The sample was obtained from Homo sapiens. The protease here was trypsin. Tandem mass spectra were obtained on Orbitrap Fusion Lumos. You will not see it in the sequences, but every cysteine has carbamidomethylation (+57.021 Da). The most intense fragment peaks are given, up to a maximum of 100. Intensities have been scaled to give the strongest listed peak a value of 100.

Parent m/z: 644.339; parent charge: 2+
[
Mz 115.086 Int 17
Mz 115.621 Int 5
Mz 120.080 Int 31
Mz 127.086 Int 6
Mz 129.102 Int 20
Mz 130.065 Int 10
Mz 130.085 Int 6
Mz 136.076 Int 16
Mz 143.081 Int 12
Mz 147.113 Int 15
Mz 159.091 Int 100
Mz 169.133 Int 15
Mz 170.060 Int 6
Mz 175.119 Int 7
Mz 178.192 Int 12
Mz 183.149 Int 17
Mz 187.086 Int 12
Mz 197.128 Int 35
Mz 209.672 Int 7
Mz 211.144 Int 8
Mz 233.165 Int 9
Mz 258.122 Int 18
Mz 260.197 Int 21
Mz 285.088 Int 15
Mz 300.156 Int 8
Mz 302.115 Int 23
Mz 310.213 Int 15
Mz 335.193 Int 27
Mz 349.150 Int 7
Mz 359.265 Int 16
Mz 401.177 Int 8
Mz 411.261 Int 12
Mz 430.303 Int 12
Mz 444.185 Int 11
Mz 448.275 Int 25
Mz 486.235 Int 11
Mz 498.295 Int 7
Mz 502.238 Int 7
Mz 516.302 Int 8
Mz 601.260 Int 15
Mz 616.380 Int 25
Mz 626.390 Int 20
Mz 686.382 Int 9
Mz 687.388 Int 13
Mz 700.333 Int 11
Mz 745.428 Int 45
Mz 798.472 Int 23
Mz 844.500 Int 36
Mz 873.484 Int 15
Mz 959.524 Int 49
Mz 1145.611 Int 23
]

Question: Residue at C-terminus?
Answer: Lysine (K).

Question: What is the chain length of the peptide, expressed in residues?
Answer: Peptide length = 11 residues.

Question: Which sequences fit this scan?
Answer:
1. AAWDVEWAVLK | 99%

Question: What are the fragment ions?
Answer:
115.086: a2+
129.102: y1-H2O+
130.085: y1-NH3+
143.081: b2+
147.113: y1+
159.091: imm. W
258.122: internal AW
260.197: y2+
302.115: internal WD
359.265: y3+
430.303: y4+
444.185: b4+
486.235: internal VEWA
616.380: y5+
745.428: y6+
844.500: y7+
959.524: y8+
1145.611: y9+

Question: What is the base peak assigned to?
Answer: m/z 159.091 is imm. W: the immonium ion of tryptophan.

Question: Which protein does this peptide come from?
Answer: Microtubule cross-linking factor 1 (MTCL1, Q9Y4B5), residues 1172 to 1182.

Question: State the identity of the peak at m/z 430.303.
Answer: Ion y4+ is the peak at m/z 430.303: the last 4 residues (AVLK), charge 1+.